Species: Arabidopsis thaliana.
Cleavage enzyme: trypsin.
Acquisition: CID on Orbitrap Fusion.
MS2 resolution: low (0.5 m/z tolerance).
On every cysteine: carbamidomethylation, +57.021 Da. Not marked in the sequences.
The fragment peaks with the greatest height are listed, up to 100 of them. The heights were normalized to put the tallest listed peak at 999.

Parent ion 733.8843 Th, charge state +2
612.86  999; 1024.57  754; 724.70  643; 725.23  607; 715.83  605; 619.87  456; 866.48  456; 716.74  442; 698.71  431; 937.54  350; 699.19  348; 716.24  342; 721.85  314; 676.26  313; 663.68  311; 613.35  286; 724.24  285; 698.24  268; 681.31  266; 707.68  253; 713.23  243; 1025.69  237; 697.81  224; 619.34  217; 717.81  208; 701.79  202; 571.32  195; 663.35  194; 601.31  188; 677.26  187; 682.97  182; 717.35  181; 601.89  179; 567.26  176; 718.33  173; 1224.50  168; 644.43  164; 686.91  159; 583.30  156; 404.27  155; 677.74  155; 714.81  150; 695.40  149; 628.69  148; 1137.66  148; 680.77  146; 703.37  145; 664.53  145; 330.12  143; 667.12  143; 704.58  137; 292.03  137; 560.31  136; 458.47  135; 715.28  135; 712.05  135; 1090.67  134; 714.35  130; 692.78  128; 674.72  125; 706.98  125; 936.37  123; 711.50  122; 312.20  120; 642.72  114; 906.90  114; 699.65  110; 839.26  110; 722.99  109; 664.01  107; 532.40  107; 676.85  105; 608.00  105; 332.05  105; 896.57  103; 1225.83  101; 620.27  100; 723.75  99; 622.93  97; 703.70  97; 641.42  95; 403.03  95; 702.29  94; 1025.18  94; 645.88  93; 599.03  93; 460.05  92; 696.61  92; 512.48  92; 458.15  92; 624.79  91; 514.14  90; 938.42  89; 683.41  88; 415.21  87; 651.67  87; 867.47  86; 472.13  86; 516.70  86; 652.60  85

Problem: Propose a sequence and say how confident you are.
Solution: LESISAMPAYKEK
ID confidence: 99%

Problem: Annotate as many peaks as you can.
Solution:
y3+: 404.27
y4+: 567.26
y7+: 866.48
y8+: 937.54
y9+: 1024.57
y10+: 1137.66
y11+: 1224.50
y11++: 612.86
b3+: 330.12
b6+: 601.31
b3-H2O+: 312.20
b6-H2O+: 583.30
a4+: 415.21
precursor-H2O++: 724.70
y7+ M+1: 867.47
y8+ M+1: 938.42

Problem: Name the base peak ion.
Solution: The ion y11++ accounts for m/z 612.86: the last 11 residues (SISAMPAYKEK), charge 2+.

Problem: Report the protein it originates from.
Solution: Nuclear pore complex protein NUP98A (NUP98A, Q8RY25), residues 369 to 381; number of other genes with the same peptide: 2.

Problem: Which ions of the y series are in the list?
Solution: y3, y4, y7, y8, y9, y10 and y11.

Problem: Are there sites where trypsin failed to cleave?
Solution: The chain stayed uncut after K11, which makes 1.